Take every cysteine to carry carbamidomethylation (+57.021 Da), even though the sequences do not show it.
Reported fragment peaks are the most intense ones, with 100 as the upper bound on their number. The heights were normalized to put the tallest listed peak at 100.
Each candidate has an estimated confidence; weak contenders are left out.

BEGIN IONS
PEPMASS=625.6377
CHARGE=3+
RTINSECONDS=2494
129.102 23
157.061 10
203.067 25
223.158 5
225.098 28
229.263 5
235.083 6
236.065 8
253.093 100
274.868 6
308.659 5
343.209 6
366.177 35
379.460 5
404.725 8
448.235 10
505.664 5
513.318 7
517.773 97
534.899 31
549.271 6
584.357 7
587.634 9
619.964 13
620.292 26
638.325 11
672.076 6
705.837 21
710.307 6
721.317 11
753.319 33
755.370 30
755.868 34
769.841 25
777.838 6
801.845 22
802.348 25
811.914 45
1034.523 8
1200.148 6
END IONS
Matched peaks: y1-H2O (129.10) | a2 (225.10) | b2-H2O (235.08) | b2 (253.09) | b3 (366.18) | y7^2+ (448.24) | y9^2+ (549.27) | precursor-NH3^3+ (619.96) | y5 (638.33) | y12^2+ (705.84) | y13^2+ (755.37) | y13^2+ isotope (755.87) | y14^2+ (811.91)
Assignment: DHLVNAQSDKEGYRDK, probability 90%
Modified residues: none | Molecular formula: C78H123N25O29 | Theoretical neutral mass: 1873.8919 Da | Precursor error: -0.3 ppm | Cleavages seen: 6 of 15 | Protein match: Vinculin (TRIADDRAFT_52110, B3RLT1) | Precursor neutral mass: 1873.891 Da | Stretches of unproven order: D1-H2, N5-Q7, S8-D9, K10-E11, G12-K16

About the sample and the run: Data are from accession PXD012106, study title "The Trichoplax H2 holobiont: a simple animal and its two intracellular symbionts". Species of origin: Trichoplax sp. H2. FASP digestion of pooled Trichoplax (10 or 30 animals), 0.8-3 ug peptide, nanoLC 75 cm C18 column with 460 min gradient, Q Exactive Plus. The protease here was trypsin. The experiment used HCD for fragmentation.